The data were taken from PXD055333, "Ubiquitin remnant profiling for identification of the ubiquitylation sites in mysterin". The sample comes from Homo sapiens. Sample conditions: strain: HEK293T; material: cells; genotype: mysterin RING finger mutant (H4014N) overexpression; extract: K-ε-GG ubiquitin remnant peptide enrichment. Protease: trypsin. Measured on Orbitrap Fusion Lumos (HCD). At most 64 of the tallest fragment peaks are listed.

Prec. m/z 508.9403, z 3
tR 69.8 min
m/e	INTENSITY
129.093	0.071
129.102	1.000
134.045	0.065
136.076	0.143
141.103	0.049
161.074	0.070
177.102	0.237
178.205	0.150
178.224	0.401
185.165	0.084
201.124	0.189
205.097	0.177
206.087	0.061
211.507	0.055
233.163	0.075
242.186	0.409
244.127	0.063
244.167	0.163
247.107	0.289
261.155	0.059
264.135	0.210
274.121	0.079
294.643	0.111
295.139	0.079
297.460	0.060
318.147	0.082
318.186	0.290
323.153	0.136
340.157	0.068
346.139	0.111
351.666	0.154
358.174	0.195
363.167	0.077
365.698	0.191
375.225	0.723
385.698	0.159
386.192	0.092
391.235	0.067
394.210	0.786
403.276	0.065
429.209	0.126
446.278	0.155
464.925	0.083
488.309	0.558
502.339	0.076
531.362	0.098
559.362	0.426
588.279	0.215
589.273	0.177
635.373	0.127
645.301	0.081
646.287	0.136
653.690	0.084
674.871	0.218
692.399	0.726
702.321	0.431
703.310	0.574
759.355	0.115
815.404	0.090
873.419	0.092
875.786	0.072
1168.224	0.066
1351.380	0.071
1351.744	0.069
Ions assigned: 134.05 is y1 | 136.08 is imm Y | 264.14 is a2 | 274.12 is b2-H2O | 294.64 is b4-NH3²⁺ | 346.14 is b3-NH3 | 351.67 is b5-H2O²⁺ | 363.17 is b3 | 375.23 is y3 | 429.21 is int AK[GG]D | 446.28 is int GFIK | 488.31 is y4 | 502.34 is int FIKL | 588.28 is b4-NH3 | 635.37 is y5 | 692.40 is y6 | 702.32 is b5-H2O | 703.31 is b5-NH3 | 815.40 is b6-H2O | 873.42 is b7-NH3
Proposed peptide: QYAK[GG]DIGFIKLD (99%)
Elemental formula: C70H109N17O21
Theoretical neutral mass: 1523.7984 Da
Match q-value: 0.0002
Protein: Small ribosomal subunit protein uS14 (RPS29, P62273)
Species: Homo sapiens
Residues whose order the peaks leave open: Q1-A3, K4-I6, K10-L11